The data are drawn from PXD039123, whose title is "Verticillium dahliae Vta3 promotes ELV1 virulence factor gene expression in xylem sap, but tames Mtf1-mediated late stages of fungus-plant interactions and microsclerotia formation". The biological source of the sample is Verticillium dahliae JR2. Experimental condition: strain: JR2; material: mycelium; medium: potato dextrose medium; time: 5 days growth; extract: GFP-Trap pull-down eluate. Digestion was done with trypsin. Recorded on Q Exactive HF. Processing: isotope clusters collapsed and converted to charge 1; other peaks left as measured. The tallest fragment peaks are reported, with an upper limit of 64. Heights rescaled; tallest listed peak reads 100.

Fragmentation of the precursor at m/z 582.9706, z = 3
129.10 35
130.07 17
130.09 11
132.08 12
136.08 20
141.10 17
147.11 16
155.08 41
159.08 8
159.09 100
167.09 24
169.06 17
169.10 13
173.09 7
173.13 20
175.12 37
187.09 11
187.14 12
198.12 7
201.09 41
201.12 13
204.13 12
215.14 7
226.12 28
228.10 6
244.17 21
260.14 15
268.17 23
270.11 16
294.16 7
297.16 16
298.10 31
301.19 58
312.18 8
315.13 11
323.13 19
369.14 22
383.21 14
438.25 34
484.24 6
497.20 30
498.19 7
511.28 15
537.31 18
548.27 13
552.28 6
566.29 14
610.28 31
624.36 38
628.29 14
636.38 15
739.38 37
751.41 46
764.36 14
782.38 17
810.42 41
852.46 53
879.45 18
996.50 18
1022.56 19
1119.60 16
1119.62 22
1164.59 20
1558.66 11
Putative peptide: QGEAELPGLTDVVH(cam)PK
Conf.: likely
Observed mass: 1745.890 Da
Explained peaks:
y7 852.46
y6 751.41
y1-H2O 129.10
y3 438.25
b6-H2O 610.28
b3-NH3 298.10
b5-H2O 497.20
int LPG 268.17
y10 1119.62
b4-NH3 369.14
y2 244.17
y9 1022.56
b10 996.50
y4 537.31
b2-NH3 169.06
y1 147.11
y5 636.38
b6 628.29
b8-H2O 764.36
y1-NH3 130.09
b3 315.13
b5-NH3 498.19
int PGLTD 484.24